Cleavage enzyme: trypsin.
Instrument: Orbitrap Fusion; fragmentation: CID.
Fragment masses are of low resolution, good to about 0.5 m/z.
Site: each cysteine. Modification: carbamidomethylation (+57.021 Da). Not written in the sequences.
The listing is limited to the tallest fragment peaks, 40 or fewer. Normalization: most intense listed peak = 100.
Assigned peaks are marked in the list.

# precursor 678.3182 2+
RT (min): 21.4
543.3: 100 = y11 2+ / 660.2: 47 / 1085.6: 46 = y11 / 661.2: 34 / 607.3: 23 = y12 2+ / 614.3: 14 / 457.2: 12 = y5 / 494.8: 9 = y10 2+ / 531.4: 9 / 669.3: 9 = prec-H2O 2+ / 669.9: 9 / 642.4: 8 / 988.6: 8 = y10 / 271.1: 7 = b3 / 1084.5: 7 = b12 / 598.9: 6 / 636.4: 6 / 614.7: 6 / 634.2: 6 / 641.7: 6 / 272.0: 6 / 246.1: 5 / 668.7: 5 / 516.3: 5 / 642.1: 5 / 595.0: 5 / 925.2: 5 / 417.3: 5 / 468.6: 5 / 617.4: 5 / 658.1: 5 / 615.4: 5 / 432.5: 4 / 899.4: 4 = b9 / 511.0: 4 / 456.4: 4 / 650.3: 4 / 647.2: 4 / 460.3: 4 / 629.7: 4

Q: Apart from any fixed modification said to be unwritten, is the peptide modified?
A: Yes. To be listed: oxidation on M6.

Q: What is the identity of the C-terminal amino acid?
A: That is arginine (R).

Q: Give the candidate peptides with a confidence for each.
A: {"AAQPPM[+15.9949]EASGGAPR": "secure, 99%"}

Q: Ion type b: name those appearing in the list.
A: b3, b9 and b12.